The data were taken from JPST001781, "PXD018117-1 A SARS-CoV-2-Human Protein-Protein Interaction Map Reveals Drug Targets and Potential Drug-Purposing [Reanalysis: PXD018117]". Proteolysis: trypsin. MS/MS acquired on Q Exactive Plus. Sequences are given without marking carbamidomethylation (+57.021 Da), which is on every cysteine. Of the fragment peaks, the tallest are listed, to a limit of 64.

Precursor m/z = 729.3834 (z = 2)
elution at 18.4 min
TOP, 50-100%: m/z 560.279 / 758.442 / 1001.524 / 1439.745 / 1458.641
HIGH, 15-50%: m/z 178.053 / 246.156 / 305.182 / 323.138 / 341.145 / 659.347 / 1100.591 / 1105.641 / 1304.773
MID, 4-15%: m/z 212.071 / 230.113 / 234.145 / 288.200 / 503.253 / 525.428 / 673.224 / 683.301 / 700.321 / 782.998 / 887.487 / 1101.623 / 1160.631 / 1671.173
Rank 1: QTQVNEPGTVVASK
ID confidence: very strong
PTMs: none
Calculated monoisotopic mass: 1456.7522 Da
Precursor mass error: +0.1 ppm
Matched intensity: 31%
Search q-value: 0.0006
Precursor neutral mass: 1456.752 Da
Order not shown by the fragments: Q1-T2, P7-V11, S13-K14
Fragment assignments: b_2+ 230.113, y_2+ 234.145, y_3+ 305.182, b_3-NH3+ 341.145, b_6-NH3+ 683.301, b_6+ 700.321, y_8+ 758.442, y_9+ 887.487, y_10+ 1001.524, y_11+ 1100.591